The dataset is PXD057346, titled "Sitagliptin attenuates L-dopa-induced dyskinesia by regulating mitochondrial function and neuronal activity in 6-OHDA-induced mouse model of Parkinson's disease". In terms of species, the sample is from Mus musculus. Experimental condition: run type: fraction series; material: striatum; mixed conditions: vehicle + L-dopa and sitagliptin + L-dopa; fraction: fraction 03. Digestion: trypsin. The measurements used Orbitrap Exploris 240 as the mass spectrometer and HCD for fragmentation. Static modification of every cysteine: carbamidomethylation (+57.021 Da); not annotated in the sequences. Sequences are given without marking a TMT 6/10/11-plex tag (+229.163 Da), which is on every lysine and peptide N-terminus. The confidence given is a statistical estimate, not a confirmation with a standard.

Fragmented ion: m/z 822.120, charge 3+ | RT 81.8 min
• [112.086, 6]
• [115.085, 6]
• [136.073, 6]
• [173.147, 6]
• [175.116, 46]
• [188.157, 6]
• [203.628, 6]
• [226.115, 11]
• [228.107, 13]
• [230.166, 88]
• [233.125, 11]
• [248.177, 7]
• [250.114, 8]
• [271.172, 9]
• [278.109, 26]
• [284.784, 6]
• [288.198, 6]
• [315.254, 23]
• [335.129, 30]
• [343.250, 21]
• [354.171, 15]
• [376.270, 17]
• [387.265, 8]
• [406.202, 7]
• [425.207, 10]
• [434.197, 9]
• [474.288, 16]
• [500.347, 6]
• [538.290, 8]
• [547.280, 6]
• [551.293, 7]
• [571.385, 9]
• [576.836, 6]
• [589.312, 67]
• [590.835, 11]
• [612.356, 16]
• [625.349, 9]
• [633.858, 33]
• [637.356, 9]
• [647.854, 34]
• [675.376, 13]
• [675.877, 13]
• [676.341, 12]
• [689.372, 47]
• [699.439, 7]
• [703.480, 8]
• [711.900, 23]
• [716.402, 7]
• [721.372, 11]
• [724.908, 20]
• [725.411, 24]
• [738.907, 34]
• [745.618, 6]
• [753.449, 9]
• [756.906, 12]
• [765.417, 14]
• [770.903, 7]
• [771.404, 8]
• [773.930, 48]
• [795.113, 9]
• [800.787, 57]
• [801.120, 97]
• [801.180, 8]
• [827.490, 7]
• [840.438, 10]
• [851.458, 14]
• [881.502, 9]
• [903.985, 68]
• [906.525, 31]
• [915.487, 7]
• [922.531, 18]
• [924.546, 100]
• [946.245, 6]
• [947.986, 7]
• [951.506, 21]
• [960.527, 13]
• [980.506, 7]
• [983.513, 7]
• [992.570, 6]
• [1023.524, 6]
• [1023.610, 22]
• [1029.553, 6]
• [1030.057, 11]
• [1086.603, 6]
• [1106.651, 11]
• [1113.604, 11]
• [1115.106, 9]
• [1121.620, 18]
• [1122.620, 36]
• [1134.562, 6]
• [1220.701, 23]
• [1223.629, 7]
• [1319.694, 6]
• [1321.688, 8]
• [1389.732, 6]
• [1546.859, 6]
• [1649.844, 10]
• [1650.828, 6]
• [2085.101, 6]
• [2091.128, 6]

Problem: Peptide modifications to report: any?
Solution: Modified: yes (oxidation on M8).

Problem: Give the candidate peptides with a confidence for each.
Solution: IMDSFKNM(+15.99)VPQQALVIR, probability 99%

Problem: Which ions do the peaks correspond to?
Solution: 112.09: imm. R-NH3; 175.12: y1; 230.17: intact tag; 271.17: y2-NH3; 288.20: y2; 315.25: a1; 343.25: b1; 354.17: PQQ internal; 387.27: y3; 425.21: PQQA internal; 474.29: b2; 500.35: y4; 538.29: PQQAL internal; 571.39: y5; 589.31: b3; 590.84: b6++; 637.36: PQQALV internal; 647.85: b7++; 676.34: b4; 699.44: y6; 721.37: b8++; 770.90: b9++; 771.40: b9++ iso1; 800.79: precursor-CH4SO+++; 801.12: precursor-CH4SO+++ iso1; 827.49: y7; 924.55: y8; 1023.61: y9; 1106.65: y10-CH4SO